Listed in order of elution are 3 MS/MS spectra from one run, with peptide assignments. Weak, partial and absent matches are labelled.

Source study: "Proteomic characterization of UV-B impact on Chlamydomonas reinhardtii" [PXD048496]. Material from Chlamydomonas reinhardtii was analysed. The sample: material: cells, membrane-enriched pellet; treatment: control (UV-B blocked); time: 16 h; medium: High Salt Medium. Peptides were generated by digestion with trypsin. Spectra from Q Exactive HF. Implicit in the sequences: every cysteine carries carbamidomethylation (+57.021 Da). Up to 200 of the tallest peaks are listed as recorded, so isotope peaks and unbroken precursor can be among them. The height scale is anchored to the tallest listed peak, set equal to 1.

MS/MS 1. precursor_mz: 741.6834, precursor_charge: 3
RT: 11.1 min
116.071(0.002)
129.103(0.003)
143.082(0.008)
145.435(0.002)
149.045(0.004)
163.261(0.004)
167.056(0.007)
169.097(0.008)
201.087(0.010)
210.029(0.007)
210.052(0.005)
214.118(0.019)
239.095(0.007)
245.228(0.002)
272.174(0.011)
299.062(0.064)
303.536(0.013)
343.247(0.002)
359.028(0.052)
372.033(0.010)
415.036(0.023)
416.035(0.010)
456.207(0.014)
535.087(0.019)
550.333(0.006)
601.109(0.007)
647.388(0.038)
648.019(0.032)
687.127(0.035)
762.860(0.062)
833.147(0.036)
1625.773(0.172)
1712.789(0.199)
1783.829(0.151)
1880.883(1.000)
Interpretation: AAAEPASTSSAN[Ammonia-loss]GSGPGGAAAERPR, outside chance, 30%
Precursor neutral mass: 2222.028 Da
Fragment assignments: b2 143.082, int(PA) 169.097, int(AE) 201.087, b3 214.118, y2 272.174, y17++ 762.860, y18 1625.773, y19 1712.789, y20 1783.829, y21 1880.883

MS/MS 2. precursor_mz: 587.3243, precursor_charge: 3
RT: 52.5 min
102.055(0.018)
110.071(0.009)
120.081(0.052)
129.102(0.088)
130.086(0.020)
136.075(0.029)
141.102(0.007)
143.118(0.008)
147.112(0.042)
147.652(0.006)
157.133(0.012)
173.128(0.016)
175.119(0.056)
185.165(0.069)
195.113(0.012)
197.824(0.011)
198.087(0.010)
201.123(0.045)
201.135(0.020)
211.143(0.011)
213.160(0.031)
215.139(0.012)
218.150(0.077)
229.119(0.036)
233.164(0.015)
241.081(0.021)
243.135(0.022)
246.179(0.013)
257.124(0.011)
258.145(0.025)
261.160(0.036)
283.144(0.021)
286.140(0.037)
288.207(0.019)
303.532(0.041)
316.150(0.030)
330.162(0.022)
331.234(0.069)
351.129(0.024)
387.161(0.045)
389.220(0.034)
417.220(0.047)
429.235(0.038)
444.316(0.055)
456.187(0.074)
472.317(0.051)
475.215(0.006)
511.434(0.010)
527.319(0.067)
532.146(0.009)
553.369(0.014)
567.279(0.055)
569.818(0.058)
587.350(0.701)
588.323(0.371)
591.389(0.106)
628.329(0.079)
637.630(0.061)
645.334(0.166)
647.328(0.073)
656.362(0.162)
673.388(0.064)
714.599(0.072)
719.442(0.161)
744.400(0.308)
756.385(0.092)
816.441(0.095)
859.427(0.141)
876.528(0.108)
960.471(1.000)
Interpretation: [Formyl]-SAVKLEQEQQFLIAK, probable, 85%
Explained intensity: 20%
Taxon: Chlamydomonas reinhardtii
Precursor neutral mass: 1758.951 Da
Fragment assignments: imm(E) 102.055, imm(F) 120.081, y1-H2O 129.102, y1-NH3 130.086, y1 147.112, y2-NH3 201.123, y2 218.150, a3 258.145, b3 286.140, y3 331.234, int(QFL) 389.220, y4 444.316, b5 527.319, y5 591.389, b6 656.362, y6 719.442

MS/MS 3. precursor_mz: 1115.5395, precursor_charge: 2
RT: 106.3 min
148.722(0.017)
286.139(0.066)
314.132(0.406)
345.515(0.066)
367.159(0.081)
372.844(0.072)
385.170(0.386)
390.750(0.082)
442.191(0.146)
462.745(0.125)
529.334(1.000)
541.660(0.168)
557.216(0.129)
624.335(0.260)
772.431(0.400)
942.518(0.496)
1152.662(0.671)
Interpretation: [Formyl]-GDLAGDYGWDPLGLGADPTALK, uncertain, 40%
Precursor neutral mass: 2229.064 Da
Fragment assignments: a3 286.139, b3 314.132, b4-H2O 367.159, b4 385.170, b5 442.191, y5 529.334, b6 557.216, y8 772.431, y10 942.518, y12 1152.662